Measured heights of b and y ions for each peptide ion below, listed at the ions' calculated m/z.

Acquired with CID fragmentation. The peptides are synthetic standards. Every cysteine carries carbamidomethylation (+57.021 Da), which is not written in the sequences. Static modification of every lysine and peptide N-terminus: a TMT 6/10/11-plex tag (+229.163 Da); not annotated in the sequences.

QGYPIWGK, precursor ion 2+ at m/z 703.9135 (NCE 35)
358.229 13 b1
376.276 5 y1
415.250 20 b2
433.297 19 y2
578.314 64 b3
619.377 31 y3
675.366 5 b4
732.461 4 y4
788.450 17 b5
829.513 100 y5
974.530 9 b6
992.577 7 y6
1031.551 3 b7
1049.598 25 y7

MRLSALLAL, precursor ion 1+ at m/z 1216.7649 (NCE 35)
361.211 4 b1
500.344 18 y5
517.312 14 b2
630.396 5 b3
700.460 40 y7
717.428 7 b4
788.465 16 b5
856.561 26 y8
901.549 19 b6
1014.633 42 b7
1085.670 100 b8

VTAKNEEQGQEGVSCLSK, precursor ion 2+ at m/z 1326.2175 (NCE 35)
376.276 3 y1
463.308 13 y2
501.323 3 b3
576.392 8 y3
736.422 18 y4
772.428 3 b10++
823.455 66 y5
836.949 1 b11++
840.409 1 y13++
858.581 25 b4
865.460 13 b12++
914.994 13 b13++
922.523 13 y6
958.510 5 b14++
972.624 41 b5
979.544 80 y7
1038.525 4 b15++
1076.059 18 y15++
1095.067 6 b16++
1101.667 49 b6
1108.587 27 y8
1111.578 22 y16++
1162.102 29 y17++
1230.709 90 b7
1236.646 16 y9
1293.667 56 y10
1358.768 32 b8
1415.789 9 b9
1421.726 30 y11
1543.848 29 b10
1550.768 34 y12
1672.891 100 b11
1679.811 16 y13
1729.912 13 b12
1793.854 27 y14
1828.980 65 b13
1916.013 14 b14

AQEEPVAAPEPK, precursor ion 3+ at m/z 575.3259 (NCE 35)
237.168 3 y2++
350.216 100 y4++
376.276 5 y1
385.734 11 y5++
421.253 8 y6++
473.328 38 y2
519.313 3 y8++
558.308 5 b3
602.371 3 y3
687.351 5 b4
699.424 77 y4
770.461 3 y5
784.404 5 b5
841.498 2 y6
883.472 7 b6
954.509 8 b7
1025.547 41 b8

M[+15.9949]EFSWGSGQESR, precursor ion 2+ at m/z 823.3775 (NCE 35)
262.151 50 y2
720.327 50 y7
906.406 50 y8
993.438 50 y9
1140.507 100 y10
1269.549 50 y11
1384.604 50 b10

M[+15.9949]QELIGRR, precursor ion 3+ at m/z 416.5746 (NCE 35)
307.708 100 y5++
388.242 25 y3
501.326 12 y4
505.264 25 b2
537.302 25 b7++
634.307 25 b3

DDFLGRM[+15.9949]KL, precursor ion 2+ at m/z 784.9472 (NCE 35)
345.197 45 b1
460.224 36 b2
481.805 1 y6++
489.360 16 y2
555.339 48 y7++
607.292 6 b3
612.852 100 y8++
636.395 8 y3
719.400 31 b8++
720.377 18 b4
777.398 7 b5
849.518 6 y5
933.499 11 b6
962.602 2 y6
1080.535 5 b7
1109.670 20 y7
1224.697 38 y8